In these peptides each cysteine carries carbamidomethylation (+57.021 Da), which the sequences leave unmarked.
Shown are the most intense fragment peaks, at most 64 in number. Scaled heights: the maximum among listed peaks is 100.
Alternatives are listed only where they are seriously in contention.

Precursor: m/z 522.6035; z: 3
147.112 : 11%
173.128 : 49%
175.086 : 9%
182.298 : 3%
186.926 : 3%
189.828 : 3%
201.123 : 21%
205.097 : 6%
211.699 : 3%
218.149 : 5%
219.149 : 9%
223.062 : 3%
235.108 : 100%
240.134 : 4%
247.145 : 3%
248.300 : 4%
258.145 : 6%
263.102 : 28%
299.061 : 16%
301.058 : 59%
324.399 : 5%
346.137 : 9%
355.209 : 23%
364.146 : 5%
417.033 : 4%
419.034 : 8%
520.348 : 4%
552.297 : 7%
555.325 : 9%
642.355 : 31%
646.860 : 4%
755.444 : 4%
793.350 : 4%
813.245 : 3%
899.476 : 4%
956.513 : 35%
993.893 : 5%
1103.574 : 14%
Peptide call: DFTVFGGSLSSIHAK
Estimated confidence: very strong, 99%
Mods: none; Molecular formula: C71H108N18O22; Cleavages seen: 10 of 14; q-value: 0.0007; Observed mass: 1564.789 Da; Residues the ladder does not order: D1-F2, G6-S8, S11-I12
Ions assigned: 147.112 = y1, 201.123 = y2-17, 205.097 = internal FG, 218.149 = y2, 219.149 = internal VF-28, 235.108 = a2, 240.134 = internal GSL-18, 247.145 = internal VF, 258.145 = internal GSL, 263.102 = b2, 346.137 = b3-18, 355.209 = y3, 364.146 = b3, 552.297 = y11(2+), 555.325 = y5, 642.355 = y6, 755.444 = y7, 793.350 = b8-18, 956.513 = y10, 1103.574 = y11

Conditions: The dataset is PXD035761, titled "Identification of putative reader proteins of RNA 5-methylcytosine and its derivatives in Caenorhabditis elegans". Taxon: Caenorhabditis elegans. Experimental condition: material: whole worm lysate, RNA bait pulldown; time: gravid adult; medium: NGM plates with E. coli HB101. The sample was digested using trypsin. Measured on Q Exactive. Note that fragments of known charge are reported as if singly charged.